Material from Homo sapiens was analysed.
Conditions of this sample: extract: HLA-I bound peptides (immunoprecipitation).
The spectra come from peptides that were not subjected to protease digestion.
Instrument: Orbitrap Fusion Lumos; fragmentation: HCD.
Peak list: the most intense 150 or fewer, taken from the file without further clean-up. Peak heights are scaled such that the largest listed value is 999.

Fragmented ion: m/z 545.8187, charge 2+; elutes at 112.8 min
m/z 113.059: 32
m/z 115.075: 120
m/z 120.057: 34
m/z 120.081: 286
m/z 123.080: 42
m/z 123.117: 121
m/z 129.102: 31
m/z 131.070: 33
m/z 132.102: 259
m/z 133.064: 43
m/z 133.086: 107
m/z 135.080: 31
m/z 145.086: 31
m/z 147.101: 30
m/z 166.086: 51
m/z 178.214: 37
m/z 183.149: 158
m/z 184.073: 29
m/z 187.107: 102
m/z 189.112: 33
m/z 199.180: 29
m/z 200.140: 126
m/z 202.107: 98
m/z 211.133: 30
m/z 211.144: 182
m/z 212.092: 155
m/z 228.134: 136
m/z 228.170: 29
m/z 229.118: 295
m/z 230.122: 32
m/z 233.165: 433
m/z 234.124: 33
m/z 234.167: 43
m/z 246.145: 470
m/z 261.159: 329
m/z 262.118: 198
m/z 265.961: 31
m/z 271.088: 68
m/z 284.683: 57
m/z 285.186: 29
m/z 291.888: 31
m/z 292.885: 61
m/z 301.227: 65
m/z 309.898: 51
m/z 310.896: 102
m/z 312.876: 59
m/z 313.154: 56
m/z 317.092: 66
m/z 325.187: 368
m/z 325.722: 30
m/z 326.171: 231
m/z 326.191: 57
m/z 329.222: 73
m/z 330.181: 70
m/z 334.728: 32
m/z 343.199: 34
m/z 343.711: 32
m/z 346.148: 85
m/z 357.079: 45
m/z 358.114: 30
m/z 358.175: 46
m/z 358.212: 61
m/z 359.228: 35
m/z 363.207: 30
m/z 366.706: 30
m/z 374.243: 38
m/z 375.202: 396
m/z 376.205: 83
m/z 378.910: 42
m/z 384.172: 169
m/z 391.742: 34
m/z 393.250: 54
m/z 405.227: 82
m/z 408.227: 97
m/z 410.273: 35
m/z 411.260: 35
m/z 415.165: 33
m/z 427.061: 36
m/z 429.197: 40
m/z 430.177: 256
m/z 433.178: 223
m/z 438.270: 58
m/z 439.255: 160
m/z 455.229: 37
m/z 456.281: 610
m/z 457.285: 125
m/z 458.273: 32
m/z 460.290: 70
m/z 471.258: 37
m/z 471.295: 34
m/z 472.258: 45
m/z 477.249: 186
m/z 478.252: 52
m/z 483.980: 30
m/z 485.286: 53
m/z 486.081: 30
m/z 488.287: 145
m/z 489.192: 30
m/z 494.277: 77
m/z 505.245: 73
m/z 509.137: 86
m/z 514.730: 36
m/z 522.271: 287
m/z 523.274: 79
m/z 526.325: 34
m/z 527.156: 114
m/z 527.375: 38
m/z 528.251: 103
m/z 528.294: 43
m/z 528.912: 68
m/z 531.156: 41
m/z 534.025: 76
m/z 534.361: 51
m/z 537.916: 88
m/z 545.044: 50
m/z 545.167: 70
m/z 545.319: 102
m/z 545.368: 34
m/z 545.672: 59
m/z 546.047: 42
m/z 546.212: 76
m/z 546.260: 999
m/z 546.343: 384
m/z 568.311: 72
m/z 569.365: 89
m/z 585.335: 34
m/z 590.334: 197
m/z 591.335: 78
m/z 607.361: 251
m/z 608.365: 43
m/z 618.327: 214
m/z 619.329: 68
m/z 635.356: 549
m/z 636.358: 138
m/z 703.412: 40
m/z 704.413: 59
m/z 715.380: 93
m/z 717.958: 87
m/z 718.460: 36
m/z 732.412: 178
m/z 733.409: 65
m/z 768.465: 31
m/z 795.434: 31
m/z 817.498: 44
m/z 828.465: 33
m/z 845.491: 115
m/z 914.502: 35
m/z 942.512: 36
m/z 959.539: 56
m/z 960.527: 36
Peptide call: FLFNLPLNI
Match confidence: 99%
Elemental formula: C55H83N11O12
Theoretical neutral mass: 1089.6223 Da
Error: +0.5 ppm
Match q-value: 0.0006
From protein: Exocyst complex component 2 (EXOC2, Q96KP1)
Organism: Homo sapiens
Observed mass: 1089.623 Da
Order taken from the database: F1-L2
Assigned peaks: y1 +I at 132.102, y2 +N at 246.145, y3 +L at 359.228, y4 +P at 456.281, y5 +L at 569.365, b2 +FL at 261.159, b3 +F at 408.227, b4 +N at 522.271, b5 +L at 635.356, b6 +P at 732.412, b7 +L at 845.491, b8 +N at 959.539, y2-H2O at 228.134, y2-NH3 at 229.118, y4-H2O at 438.270, y4-NH3 at 439.255, b4-NH3 at 505.245, b5-NH3 at 618.327, b6-NH3 at 715.380, b7-NH3 at 828.465, b8-NH3 at 942.512, a2 at 233.165, a4 at 494.277, a5 at 607.361, a6 at 704.413, a7 at 817.498, internal NLP at 325.187, internal LFN at 375.202, internal FNLP at 472.258, internal LFNL at 488.287, F immonium at 120.081, y2-NH3 isotope at 230.122, a2 isotope at 234.167, internal NLP isotope at 326.191, internal LFN isotope at 376.205, y4 isotope at 457.285, b4 isotope at 523.274, a5 isotope at 608.365, b5-NH3 isotope at 619.329, b5 isotope at 636.358, b6 isotope at 733.409